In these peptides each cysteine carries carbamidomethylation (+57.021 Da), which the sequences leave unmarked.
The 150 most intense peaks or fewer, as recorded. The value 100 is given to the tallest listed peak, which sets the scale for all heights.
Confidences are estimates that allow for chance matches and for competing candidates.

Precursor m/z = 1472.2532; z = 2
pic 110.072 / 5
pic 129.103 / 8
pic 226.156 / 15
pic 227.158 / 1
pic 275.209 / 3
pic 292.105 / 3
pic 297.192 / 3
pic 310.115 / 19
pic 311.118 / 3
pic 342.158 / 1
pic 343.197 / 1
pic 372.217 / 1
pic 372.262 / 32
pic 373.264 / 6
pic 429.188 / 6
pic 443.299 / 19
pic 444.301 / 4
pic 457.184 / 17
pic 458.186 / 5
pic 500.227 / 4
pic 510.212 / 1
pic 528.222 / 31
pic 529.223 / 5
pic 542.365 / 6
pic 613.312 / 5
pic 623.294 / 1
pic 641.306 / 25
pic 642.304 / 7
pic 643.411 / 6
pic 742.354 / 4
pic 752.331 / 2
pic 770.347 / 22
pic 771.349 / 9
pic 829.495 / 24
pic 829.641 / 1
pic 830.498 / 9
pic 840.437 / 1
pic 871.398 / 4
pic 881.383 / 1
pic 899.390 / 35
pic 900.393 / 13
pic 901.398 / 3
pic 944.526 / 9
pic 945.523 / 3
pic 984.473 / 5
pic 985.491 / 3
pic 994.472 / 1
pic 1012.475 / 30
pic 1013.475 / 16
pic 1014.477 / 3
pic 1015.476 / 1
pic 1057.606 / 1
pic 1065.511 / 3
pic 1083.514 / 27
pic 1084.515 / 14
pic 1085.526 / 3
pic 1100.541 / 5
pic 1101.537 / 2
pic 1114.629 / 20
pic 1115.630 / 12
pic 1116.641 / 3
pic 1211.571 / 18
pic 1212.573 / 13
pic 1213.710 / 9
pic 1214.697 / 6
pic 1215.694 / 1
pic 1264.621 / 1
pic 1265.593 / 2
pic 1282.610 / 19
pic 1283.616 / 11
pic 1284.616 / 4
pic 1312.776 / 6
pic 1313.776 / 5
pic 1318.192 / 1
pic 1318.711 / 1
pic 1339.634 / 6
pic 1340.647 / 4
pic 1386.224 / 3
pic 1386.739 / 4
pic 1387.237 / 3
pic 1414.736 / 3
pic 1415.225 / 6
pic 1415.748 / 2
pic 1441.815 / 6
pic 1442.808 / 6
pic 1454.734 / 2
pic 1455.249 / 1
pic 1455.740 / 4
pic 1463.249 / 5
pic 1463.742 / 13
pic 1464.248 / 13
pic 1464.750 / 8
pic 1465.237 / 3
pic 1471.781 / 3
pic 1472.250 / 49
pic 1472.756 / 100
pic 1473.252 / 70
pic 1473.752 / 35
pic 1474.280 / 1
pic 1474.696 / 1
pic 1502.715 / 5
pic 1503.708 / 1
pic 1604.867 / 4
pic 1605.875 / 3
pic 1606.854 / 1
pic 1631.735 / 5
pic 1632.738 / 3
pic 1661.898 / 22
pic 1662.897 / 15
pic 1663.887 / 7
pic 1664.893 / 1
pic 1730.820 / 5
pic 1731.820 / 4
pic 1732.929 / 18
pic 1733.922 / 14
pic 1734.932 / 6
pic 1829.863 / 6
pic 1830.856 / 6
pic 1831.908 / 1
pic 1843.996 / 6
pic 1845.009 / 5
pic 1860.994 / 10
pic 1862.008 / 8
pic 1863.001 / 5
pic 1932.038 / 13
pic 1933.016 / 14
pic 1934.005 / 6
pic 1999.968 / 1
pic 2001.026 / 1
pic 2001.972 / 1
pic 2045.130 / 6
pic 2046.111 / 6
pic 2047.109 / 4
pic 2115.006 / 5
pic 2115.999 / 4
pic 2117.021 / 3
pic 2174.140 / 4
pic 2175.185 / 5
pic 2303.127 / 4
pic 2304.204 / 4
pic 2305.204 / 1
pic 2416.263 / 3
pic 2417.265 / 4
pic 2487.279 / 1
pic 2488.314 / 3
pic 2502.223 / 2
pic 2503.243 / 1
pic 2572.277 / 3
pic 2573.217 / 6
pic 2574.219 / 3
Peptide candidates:
- DGHFALEELAQAGYEVVGLDWTVAPKK: 99%
Modified residues: none; Elemental formula: C135H203N33O41; Calculated mass: 2942.4814 Da; Error: +3.5 ppm; Intensity explained: 89%; Protein: Uroporphyrinogen decarboxylase (UROD, P06132); Taxon: Homo sapiens; Measured neutral mass: 2942.492 Da; Order not fixed by the main ion series: none
Explained peaks: 275.21 y2; 372.26 y3; 443.30 y4; 542.37 y5; 643.41 y6; 829.50 y7; 944.53 y8; 1057.61 y9; 1114.63 y10; 1213.71 y11; 1312.78 y12; 1441.82 y13; 1604.87 y14; 1661.90 y15; 1732.93 y16; 1860.99 y17; 1932.04 y18; 2045.13 y19; 2174.14 y20; 2416.26 y22; 1386.22 y25++; 1414.74 y26++; 310.12 b3; 457.18 b4; 528.22 b5; 641.31 b6; 770.35 b7; 899.39 b8; 1012.48 b9; 1083.51 b10; 1211.57 b11; 1282.61 b12; 1339.63 b13; 1502.72 b14; 1631.74 b15; 1730.82 b16; 1829.86 b17; 1999.97 b19; 2115.01 b20; 129.10 y1-H2O; 292.11 b3-H2O; 510.21 b5-H2O; 623.29 b6-H2O; 752.33 b7-H2O; 881.38 b8-H2O; 994.47 b9-H2O; 1065.51 b10-H2O; 1265.59 b12-NH3; 429.19 a4; 500.23 a5; 613.31 a6; 742.35 a7; 871.40 a8; 1474.70 a14; 1463.25 precursor-H2O++; 1463.74 precursor-NH3++; 1472.25 precursor++; 226.16 internal PK; 297.19 internal APK; 342.16 internal GHF; 110.07 imm H; 227.16 internal PK iso1; 311.12 b3 iso1; 373.26 y3 iso1; 444.30 y4 iso1; 458.19 b4 iso1; 529.22 b5 iso1; 642.30 b6 iso1; 771.35 b7 iso1; 830.50 y7 iso1; 900.39 b8 iso1; 901.40 b8 iso2; 945.52 y8 iso1; 1013.48 b9 iso1; 1014.48 b9 iso2; 1015.48 b9 iso3; 1084.52 b10 iso1; 1085.53 b10 iso2; 1115.63 y10 iso1; 1116.64 y10 iso2; 1212.57 b11 iso1; 1283.62 b12 iso1; 1284.62 b12 iso2; 1313.78 y12 iso1; 1340.65 b13 iso1; 1442.81 y13 iso1; 1464.25 precursor-NH3++ iso1; 1464.75 precursor-NH3++ iso2; 1472.76 precursor++ iso1; 1473.25 precursor++ iso2; 1473.75 precursor++ iso3; 1503.71 b14 iso1; 1605.88 y14 iso1; 1632.74 b15 iso1; 1662.90 y15 iso1; 1663.89 y15 iso2; 1664.89 y15 iso3; 1731.82 b16 iso1; 1733.92 y16 iso1; 1734.93 y16 iso2; 1830.86 b17 iso1; 1862.01 y17 iso1; 1863.00 y17 iso2; 2116.00 b20 iso1; 2417.27 y22 iso1

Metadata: Origin (species): Homo sapiens. Digestion enzyme: trypsin. The experiment used HCD for fragmentation.